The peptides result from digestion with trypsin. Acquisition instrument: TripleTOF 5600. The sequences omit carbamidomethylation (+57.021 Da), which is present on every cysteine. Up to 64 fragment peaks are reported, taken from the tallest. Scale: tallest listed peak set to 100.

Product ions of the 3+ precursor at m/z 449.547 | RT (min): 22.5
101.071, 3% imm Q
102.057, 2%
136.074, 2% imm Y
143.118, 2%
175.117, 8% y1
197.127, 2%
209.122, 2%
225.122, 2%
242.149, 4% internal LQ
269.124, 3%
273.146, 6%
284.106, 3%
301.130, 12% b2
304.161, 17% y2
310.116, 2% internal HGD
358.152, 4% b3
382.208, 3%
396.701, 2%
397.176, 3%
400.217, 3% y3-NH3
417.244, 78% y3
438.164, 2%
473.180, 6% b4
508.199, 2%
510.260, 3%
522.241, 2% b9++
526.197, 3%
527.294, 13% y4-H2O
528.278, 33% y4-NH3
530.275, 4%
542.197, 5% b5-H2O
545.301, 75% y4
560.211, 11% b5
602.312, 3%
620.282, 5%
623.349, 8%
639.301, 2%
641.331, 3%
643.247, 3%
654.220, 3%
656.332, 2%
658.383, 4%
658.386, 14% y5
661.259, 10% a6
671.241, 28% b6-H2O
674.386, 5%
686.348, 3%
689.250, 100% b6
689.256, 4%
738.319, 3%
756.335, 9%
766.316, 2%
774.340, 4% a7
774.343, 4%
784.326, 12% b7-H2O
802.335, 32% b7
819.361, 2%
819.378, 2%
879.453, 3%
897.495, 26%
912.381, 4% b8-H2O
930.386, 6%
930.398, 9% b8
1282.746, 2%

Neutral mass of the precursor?
Multiplying (m/z − 1.00728) by 3 gives a neutral mass of 1345.619 Da.

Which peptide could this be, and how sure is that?
1. YHGDSELQLER 0.95

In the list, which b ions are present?
b2, b3, b4, b5, b6, b7, b8 and b9.

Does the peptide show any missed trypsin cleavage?
No site was missed.